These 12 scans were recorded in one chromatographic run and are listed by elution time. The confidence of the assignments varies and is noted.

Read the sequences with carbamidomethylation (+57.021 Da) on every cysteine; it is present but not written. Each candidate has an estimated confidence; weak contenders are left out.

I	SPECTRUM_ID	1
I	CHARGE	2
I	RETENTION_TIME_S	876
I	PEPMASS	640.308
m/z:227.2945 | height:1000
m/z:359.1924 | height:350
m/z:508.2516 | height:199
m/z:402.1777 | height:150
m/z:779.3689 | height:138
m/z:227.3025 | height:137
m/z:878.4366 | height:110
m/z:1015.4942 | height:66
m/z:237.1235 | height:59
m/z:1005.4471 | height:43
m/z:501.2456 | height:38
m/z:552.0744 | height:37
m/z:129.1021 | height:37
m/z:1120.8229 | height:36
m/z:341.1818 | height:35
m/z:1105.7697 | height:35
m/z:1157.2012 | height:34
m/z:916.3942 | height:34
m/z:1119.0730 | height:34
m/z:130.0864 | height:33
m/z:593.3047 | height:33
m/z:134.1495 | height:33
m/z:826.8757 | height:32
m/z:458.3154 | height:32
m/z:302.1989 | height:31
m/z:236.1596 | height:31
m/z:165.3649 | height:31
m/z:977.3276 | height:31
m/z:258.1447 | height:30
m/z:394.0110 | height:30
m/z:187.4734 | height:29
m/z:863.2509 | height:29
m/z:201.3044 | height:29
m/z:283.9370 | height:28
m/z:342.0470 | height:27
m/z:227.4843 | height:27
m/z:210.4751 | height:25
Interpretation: TYHVGEQW(+3.99)QK
Confidence in the match: 90%
Calculated mass: 1278.5993 Da; Intensity explained: 30%
Peaks accounted for:
593.3047 → y4
779.3689 → y6
878.4366 → y7
1015.4942 → y8
508.2516 → y8++
402.1777 → b3
501.2456 → b4
1005.4471 → b8
129.1021 → y1-H2O
130.0864 → y1-NH3
258.1447 → y2-NH3
237.1235 → a2

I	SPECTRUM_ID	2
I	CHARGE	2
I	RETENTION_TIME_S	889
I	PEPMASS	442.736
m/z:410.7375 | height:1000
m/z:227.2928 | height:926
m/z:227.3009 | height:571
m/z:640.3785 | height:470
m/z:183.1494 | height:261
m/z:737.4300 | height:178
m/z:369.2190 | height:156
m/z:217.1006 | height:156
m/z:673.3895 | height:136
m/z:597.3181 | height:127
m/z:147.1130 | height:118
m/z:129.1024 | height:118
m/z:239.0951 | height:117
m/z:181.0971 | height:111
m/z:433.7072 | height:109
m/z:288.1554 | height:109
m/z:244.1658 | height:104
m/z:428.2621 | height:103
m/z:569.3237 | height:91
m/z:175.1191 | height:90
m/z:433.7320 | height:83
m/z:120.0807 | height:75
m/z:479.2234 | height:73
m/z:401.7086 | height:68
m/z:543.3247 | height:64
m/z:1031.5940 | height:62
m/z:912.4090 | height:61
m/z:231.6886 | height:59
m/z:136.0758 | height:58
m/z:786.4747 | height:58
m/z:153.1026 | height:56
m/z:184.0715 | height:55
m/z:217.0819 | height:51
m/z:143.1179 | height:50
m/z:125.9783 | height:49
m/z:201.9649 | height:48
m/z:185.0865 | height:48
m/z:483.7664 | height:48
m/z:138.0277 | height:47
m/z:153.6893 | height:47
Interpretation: M(+15.99)PPRVPTA
Confidence in the match: 99%
Calculated mass: 883.4586 Da; Intensity explained: 41%; Termini: one end was not made by the enzyme
Peaks accounted for:
288.1554 → y3
543.3247 → y5
640.3785 → y6
737.4300 → y7
369.2190 → y7++
597.3181 → b5
181.0971 → b2-CH4SO
217.1006 → a2
569.3237 → a5
410.7375 → precursor-CH4SO++
433.7320 → precursor-H2O++

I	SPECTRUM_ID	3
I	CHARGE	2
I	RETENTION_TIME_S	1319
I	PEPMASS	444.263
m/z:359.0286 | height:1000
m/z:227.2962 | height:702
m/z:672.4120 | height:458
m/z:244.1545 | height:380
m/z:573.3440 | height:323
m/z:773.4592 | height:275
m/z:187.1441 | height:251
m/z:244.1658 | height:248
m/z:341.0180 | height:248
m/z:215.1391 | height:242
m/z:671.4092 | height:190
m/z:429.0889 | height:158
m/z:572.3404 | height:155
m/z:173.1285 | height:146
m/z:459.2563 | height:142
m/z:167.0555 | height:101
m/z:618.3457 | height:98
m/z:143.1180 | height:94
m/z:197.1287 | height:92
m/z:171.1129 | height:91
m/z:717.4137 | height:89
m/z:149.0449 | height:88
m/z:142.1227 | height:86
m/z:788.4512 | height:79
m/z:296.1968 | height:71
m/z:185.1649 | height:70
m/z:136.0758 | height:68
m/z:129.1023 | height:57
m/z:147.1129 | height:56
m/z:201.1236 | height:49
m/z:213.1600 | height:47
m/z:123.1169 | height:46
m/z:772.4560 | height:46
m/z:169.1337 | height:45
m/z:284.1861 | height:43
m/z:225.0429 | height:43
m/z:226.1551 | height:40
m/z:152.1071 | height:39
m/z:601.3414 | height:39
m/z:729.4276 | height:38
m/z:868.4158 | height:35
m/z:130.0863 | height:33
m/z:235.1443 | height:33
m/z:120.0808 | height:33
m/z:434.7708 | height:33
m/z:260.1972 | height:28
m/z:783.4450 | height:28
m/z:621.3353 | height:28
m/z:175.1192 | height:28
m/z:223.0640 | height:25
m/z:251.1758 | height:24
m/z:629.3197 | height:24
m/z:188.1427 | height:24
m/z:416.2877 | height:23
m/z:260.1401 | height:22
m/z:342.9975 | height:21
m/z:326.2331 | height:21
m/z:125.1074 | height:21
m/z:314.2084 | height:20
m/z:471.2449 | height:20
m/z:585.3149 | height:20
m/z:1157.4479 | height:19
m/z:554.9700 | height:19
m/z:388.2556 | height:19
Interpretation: VAVSDGVIK
Confidence in the match: 90%
Calculated mass: 886.5124 Da; Intensity explained: 9%; Termini: one end was not made by the enzyme
Peaks accounted for:
147.1129 → y1
260.1972 → y2
416.2877 → y4
618.3457 → y6
717.4137 → y7
788.4512 → y8
171.1129 → b2
129.1023 → y1-H2O
130.0863 → y1-NH3
143.1180 → a2

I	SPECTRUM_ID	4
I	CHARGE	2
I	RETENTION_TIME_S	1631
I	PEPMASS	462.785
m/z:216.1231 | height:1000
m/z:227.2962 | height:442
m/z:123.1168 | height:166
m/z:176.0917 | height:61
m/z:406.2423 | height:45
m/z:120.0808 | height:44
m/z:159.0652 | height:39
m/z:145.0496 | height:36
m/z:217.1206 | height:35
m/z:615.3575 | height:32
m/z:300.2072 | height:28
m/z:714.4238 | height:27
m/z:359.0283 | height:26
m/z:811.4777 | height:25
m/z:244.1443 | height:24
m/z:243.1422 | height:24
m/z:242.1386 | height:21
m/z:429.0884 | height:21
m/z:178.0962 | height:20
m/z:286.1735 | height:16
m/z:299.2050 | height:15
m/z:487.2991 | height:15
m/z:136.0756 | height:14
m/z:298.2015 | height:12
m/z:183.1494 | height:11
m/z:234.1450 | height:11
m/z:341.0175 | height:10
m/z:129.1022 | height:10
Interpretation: LPVQLQRA
Confidence in the match: 90%
Calculated mass: 923.5553 Da; Intensity explained: 7%; Termini: one end was not made by the enzyme
Peaks accounted for:
487.2991 → y4
615.3575 → y5
714.4238 → y6
811.4777 → y7
406.2423 → y7++
183.1494 → a2

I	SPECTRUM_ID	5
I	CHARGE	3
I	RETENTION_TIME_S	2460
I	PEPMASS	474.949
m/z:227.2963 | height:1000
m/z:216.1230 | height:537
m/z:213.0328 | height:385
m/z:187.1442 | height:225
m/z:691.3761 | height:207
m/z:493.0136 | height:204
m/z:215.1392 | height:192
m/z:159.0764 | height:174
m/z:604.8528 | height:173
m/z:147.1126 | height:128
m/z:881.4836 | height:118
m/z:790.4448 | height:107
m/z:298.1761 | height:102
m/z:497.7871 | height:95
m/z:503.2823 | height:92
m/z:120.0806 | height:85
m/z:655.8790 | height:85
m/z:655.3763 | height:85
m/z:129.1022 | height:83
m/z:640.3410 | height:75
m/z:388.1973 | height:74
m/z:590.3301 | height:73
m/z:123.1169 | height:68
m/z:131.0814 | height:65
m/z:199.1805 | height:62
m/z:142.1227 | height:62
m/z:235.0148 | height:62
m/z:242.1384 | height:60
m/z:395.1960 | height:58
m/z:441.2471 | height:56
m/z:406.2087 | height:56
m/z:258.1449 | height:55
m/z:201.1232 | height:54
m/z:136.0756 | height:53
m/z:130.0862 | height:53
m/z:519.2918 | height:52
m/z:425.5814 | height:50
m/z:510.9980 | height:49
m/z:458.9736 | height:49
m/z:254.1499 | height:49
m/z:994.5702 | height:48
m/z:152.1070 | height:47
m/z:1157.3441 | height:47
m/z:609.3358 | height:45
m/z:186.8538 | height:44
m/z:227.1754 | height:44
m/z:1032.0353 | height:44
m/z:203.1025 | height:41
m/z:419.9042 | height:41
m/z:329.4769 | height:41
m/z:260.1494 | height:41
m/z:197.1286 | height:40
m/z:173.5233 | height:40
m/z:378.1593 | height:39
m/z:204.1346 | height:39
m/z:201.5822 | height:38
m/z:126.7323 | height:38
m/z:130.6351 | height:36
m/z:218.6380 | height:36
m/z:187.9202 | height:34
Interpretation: LTTLLLQHN(+0.98)QIK
Confidence in the match: 75%
Runners-up: LTTLLLQHNQ(+0.98)IK, 20%
The site of the modification is ambiguous.
Peaks accounted for, assuming the first:
147.1126 → y1
503.2823 → y4
640.3410 → y5
881.4836 → y7
441.2471 → y7++
994.5702 → y8
497.7871 → y8++
604.8528 → y10++
655.3763 → y11++
215.1392 → b2
129.1022 → y1-H2O
130.0862 → y1-NH3
197.1286 → b2-H2O
298.1761 → b3-H2O
187.1442 → a2
655.8790 → y11++ isotope

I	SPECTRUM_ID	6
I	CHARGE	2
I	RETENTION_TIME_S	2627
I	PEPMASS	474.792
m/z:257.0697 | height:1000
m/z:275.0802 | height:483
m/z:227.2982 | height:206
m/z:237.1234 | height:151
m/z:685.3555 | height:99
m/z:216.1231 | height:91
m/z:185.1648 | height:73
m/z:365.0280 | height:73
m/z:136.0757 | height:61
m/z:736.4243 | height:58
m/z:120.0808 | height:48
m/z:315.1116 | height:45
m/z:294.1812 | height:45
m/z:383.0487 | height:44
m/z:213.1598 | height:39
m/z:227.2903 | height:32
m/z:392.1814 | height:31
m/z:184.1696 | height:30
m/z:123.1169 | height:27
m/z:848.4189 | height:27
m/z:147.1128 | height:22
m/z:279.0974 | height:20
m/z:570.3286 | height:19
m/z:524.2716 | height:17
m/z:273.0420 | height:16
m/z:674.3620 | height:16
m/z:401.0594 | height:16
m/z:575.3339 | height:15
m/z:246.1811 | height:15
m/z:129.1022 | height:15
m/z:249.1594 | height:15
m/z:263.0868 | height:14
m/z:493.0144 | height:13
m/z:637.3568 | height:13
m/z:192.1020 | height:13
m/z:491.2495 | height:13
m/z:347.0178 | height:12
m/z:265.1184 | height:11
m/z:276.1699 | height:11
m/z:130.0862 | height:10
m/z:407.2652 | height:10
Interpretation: LVVLYDVK
Confidence in the match: 85%
Calculated mass: 947.5692 Da; Intensity explained: 11%; Termini: one end was not made by the enzyme
Peaks accounted for:
147.1128 → y1
246.1811 → y2
524.2716 → y4
637.3568 → y5
736.4243 → y6
213.1598 → b2
129.1022 → y1-H2O
130.0862 → y1-NH3
185.1648 → a2
136.0757 → immonium Y

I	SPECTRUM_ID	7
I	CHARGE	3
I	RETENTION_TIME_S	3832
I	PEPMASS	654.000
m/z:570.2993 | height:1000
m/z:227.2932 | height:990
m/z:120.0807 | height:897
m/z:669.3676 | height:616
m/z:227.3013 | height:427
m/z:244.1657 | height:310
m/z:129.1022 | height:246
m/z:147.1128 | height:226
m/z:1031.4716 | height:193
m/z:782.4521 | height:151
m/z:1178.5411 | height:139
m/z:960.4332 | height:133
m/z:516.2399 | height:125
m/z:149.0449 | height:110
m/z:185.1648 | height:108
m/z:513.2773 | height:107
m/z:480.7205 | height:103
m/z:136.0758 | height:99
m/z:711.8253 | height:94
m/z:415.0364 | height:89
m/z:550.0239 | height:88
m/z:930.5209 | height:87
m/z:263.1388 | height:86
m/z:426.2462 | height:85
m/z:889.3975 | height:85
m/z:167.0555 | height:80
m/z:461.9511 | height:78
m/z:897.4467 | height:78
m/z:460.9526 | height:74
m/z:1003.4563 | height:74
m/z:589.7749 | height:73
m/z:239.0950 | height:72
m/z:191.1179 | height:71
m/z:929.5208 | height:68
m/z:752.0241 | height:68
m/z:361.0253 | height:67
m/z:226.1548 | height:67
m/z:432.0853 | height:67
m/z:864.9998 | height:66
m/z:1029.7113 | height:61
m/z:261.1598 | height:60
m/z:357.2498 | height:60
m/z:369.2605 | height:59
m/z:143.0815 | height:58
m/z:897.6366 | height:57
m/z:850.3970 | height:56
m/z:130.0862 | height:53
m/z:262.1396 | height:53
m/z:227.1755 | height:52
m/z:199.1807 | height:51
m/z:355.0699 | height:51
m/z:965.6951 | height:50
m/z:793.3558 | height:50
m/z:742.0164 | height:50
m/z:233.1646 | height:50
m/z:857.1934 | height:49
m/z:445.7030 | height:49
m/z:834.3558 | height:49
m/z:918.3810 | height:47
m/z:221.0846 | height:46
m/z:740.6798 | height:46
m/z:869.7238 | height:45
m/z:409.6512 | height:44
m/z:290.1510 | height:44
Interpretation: LLEM(+15.99)EEQAAFLVGSAT(-18.01)PR
Confidence in the match: 80%
Runners-up: LLEM(+15.99)EEQAAFLVGS(-18.01)ATPR, 5%
The site of the modification is ambiguous.
Peaks accounted for, assuming the first:
426.2462 → y4
513.2773 → y5
570.2993 → y6
669.3676 → y7
782.4521 → y8
929.5208 → y9
227.1755 → b2
889.3975 → b7
960.4332 → b8
1031.4716 → b9
1178.5411 → b10
199.1807 → a2
143.0815 → AA internal
233.1646 → FL-CO internal
261.1598 → FL internal
290.1510 → AAF internal
120.0807 → immonium F

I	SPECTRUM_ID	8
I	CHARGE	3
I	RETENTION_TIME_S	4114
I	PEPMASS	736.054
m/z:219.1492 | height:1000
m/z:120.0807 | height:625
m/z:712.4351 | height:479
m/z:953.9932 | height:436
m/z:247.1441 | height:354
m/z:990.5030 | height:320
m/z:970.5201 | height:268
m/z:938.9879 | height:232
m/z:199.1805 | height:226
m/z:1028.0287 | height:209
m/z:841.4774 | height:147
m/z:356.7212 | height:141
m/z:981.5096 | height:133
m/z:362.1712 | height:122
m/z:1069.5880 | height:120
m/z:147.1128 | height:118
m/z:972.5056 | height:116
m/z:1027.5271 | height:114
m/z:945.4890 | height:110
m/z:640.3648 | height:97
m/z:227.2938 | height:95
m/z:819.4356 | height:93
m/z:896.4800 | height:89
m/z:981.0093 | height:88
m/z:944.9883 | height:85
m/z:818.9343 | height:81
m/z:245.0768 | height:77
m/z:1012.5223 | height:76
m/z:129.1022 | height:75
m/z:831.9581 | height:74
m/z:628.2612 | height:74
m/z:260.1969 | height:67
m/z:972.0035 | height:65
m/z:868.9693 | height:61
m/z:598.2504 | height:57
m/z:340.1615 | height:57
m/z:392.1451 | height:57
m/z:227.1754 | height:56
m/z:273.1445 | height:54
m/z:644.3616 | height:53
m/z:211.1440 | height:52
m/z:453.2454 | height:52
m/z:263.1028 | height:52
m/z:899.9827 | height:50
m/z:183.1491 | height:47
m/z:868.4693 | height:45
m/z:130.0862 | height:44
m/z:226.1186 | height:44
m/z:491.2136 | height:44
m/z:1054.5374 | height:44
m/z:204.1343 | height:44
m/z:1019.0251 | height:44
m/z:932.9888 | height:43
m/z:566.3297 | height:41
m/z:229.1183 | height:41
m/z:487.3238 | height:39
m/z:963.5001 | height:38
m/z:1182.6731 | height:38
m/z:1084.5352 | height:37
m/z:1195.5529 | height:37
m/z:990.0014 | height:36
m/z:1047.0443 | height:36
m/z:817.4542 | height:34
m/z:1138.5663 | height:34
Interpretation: no peptide assigned

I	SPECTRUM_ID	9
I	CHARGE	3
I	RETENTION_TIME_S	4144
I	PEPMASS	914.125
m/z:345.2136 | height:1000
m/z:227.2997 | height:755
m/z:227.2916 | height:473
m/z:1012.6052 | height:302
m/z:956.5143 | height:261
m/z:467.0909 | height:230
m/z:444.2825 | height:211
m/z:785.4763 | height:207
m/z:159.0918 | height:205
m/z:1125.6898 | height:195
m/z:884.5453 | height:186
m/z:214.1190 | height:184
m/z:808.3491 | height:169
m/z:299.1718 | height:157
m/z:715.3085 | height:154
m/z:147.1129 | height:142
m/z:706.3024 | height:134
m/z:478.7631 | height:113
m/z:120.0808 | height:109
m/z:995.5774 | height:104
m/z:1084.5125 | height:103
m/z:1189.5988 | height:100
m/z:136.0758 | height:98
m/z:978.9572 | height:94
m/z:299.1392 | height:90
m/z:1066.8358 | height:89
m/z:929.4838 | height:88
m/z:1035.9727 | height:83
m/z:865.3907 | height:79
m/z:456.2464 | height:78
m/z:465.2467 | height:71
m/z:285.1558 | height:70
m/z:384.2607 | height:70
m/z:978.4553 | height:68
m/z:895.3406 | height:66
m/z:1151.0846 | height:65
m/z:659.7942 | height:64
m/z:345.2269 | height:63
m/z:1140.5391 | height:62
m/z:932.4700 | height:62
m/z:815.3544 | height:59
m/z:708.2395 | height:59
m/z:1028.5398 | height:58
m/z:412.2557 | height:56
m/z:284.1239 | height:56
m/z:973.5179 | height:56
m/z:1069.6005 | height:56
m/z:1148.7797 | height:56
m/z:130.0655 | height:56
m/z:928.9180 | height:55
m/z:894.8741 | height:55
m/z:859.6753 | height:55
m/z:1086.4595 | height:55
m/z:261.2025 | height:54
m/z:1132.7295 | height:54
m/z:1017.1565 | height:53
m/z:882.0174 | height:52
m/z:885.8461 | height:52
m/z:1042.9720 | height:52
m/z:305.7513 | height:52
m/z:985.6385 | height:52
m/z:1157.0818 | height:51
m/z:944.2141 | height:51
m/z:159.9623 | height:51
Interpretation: VNAW(+3.99)TSGHNDQSQWLQVDLLVPTK
Confidence in the match: 80%
Peaks accounted for:
147.1129 → y1
345.2136 → y3
444.2825 → y4
785.4763 → y7
884.5453 → y8
1012.6052 → y9
1125.6898 → y10
214.1190 → b2
285.1558 → b3
1086.4595 → b10
715.3085 → b13++
808.3491 → b14++
928.9180 → b16++
978.4553 → b17++
1035.9727 → b18++
995.5774 → y9-NH3
706.3024 → b13-H2O++
1140.5391 → b20-NH3++
456.2464 → LQVD internal
159.0918 → immonium W
978.9572 → b17++ isotope

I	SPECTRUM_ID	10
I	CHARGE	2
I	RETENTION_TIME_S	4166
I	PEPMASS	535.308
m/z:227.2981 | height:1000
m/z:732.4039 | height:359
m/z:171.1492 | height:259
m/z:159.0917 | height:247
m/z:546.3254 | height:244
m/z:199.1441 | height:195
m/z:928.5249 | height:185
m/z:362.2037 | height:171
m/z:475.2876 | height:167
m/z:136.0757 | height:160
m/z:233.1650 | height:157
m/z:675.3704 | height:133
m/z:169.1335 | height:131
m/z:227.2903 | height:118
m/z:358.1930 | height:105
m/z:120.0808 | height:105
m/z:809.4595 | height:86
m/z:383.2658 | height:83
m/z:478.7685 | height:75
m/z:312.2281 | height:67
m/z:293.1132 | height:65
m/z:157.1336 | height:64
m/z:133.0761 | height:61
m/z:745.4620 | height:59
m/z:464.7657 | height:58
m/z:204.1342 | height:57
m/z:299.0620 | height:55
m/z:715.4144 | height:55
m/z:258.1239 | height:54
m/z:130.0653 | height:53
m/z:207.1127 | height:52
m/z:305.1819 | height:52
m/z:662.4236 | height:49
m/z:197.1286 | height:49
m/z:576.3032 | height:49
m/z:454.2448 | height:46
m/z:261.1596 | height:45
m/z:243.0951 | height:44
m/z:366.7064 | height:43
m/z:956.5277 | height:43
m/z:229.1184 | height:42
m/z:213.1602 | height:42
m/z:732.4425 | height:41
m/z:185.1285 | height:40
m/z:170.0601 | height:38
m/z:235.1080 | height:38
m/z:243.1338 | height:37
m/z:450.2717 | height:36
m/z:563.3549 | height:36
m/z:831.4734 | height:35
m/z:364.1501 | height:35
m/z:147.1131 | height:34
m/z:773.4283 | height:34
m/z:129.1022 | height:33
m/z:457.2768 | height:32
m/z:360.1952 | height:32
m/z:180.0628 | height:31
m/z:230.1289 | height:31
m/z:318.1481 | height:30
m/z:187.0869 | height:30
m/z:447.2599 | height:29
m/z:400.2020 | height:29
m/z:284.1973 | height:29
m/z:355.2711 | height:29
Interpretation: LFM(+15.99)VLW(+3.99)LK
Confidence in the match: 75%
Peaks accounted for:
147.1131 → y1
450.2717 → y3
563.3549 → y4
662.4236 → y5
809.4595 → y6
956.5277 → y7
478.7685 → y7++
261.1596 → b2
129.1022 → y1-H2O
546.3254 → y4-NH3
745.4620 → y6-CH4SO
233.1650 → a2
120.0808 → immonium F
159.0917 → immonium W

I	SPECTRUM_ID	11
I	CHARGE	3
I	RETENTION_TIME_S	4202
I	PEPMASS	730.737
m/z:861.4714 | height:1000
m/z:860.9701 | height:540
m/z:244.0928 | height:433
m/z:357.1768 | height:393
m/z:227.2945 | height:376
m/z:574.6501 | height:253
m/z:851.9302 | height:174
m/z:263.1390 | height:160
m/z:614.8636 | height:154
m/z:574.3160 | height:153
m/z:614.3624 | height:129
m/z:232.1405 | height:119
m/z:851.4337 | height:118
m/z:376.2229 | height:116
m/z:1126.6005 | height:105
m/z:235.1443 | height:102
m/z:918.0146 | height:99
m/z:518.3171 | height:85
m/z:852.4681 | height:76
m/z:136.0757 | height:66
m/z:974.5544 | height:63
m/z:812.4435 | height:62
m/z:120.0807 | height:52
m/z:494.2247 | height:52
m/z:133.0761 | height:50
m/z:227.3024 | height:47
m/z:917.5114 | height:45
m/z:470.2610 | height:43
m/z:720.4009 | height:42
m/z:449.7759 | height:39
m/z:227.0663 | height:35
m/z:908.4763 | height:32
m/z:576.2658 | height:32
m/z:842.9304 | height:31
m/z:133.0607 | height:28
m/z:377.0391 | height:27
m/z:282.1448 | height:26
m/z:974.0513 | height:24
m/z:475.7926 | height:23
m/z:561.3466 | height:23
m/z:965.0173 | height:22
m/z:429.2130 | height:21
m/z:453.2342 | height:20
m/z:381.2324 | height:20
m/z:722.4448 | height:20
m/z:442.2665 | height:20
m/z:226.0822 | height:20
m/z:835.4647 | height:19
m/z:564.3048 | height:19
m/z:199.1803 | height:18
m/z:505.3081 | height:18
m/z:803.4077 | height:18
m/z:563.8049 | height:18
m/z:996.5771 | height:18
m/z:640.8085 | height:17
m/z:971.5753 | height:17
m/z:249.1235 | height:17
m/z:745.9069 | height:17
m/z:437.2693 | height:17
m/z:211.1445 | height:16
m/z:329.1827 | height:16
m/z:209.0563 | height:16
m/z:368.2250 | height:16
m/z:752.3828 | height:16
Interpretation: DQLLPPSPN(+0.98)NRIALVITDGR
Confidence in the match: 80%
Runners-up: DQLLPPSPNN(+0.98)RIALVITDGR, 5%
The site of the modification is ambiguous.
Peaks accounted for, assuming the first:
232.1405 → y2
614.3624 → y11++
720.4009 → y13++
812.4435 → y15++
860.9701 → y16++
917.5114 → y17++
974.0513 → y18++
244.0928 → b2
357.1768 → b3
470.2610 → b4
226.0822 → b2-H2O
227.0663 → b2-NH3
453.2342 → b4-NH3
329.1827 → a3
442.2665 → a4
282.1448 → PPS internal
494.2247 → PPSPN(+0.98) internal
614.8636 → y11++ isotope
861.4714 → y16++ isotope

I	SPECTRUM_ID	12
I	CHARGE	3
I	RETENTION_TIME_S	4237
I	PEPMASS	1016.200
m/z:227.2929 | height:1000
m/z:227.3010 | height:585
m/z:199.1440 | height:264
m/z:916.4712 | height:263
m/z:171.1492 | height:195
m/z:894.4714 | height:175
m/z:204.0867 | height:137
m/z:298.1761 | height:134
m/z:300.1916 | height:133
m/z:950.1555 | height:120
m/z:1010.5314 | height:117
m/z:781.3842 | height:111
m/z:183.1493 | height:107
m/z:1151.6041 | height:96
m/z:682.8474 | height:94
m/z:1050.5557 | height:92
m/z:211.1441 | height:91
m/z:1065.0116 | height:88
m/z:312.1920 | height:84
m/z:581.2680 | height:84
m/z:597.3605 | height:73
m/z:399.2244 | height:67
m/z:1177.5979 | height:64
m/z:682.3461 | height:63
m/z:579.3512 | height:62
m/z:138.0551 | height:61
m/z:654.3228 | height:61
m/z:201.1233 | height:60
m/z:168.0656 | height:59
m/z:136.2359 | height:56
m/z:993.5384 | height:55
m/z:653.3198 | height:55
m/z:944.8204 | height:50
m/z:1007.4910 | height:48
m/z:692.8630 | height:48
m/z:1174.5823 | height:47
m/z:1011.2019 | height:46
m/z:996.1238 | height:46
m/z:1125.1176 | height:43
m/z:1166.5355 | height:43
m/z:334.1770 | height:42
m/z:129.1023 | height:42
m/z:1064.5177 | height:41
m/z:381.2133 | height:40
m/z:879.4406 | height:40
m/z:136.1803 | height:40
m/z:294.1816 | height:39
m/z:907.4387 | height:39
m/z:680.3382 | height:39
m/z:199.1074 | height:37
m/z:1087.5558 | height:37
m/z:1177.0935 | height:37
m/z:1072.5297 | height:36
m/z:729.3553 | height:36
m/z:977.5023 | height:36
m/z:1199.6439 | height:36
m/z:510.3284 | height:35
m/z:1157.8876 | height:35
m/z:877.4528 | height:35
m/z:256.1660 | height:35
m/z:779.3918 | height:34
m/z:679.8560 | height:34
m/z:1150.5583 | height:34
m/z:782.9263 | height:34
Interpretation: VVTPLSPPTNLHLEANPDTGVLTVSW(+3.99)ER
Confidence in the match: 35%
Peaks accounted for:
581.2680 → y4
680.3382 → y5
781.3842 → y6
894.4714 → y7
993.5384 → y8
1050.5557 → y9
1151.6041 → y10
682.3461 → y12++
1177.0935 → y21++
916.4712 → y25+++
950.1555 → y26+++
199.1440 → b2
300.1916 → b3
510.3284 → b5
597.3605 → b6
579.3512 → b6-H2O
171.1492 → a2
1010.5314 → precursor-NH3+++
294.1816 → TPL-H2O internal
298.1761 → VTP internal
312.1920 → TPL internal
399.2244 → TPLS internal
682.8474 → y12++ isotope
1177.5979 → y21++ isotope

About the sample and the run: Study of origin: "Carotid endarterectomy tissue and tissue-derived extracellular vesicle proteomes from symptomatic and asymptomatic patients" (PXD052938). Organism(s): Homo sapiens. Protein cleavage by trypsin. MS instrument: Orbitrap Exploris 480 | fragmentation: HCD.